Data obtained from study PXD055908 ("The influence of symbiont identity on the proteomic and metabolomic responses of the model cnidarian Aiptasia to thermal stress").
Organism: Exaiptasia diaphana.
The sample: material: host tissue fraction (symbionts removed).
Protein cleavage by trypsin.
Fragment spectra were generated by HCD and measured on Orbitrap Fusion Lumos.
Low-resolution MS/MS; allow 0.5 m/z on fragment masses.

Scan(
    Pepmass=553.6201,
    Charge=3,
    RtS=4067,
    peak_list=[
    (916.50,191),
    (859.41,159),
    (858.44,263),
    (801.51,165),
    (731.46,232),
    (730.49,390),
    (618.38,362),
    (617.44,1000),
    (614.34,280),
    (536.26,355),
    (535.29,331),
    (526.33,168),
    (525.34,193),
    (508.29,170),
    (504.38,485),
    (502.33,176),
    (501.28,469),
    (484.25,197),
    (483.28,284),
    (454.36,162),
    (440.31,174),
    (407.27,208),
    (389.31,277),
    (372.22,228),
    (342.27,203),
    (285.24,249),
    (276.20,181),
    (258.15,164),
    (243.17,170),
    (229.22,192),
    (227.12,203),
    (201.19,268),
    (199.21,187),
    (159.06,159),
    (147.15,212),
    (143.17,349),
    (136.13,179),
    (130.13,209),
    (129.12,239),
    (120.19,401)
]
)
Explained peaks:
- 129.12: y1-H2O
- 143.17: a1
- 147.15: y1
- 258.15: y2-H2O
- 276.20: y2
- 285.24: b2
- 372.22: b3
- 389.31: y3
- 483.28: b4-H2O
- 501.28: b4
- 502.33: b4 iso1
- 504.38: y4
- 614.34: b5
- 617.44: y5
- 618.38: y5 iso1
- 730.49: y6
- 731.46: y6 iso1
- 801.51: y7
- 858.44: b7
- 859.41: b7 iso1
- 916.50: y8
Top hit: (+57.02)-LNSELEDAIIDLEK
Assignment confidence: likely
Measured neutral mass: 1657.838 Da